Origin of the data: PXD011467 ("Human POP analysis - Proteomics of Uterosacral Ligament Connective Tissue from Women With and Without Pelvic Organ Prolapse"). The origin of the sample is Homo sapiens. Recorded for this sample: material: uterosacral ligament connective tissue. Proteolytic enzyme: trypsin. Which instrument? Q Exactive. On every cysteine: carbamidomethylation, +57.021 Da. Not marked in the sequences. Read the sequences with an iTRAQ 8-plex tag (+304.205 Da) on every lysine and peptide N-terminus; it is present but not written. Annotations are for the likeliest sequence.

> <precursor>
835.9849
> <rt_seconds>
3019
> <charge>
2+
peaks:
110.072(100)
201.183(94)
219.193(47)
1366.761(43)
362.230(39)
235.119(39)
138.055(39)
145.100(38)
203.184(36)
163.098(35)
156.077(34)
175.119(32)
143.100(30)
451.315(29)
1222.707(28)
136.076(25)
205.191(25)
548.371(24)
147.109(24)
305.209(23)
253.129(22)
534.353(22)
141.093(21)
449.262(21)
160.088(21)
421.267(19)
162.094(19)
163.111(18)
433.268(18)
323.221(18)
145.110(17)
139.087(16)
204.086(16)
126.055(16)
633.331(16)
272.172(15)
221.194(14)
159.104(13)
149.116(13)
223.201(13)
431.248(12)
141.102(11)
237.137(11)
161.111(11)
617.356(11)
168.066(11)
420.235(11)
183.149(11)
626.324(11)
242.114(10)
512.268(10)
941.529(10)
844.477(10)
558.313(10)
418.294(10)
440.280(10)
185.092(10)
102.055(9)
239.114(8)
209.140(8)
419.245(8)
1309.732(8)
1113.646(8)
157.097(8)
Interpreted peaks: 175.12: y1 +R; 558.31: y4 +HVF; 941.53: y8; 1222.71: y11 +PAI; 1309.73: y12 +S; 362.23: b1 +G; 449.26: b2 +S; 617.36: b4 +PA; 844.48: b6 +IN; 1113.65: b9 +VAV; 431.25: b2-H2O; 421.27: a2; 110.07: immonium H
Plausible peptides:
1. GSPAINVAVHVFR - 0.99
Modifications: only the fixed ones
Formula: C69[13C]7H123N22[15N]O19
Error: -1.1 ppm
Explained intensity: 23%
Cleavages seen: 7 of 12
Protein match: Transthyretin (TTR, P02766)
Species: Homo sapiens
Measured neutral mass: 1669.955 Da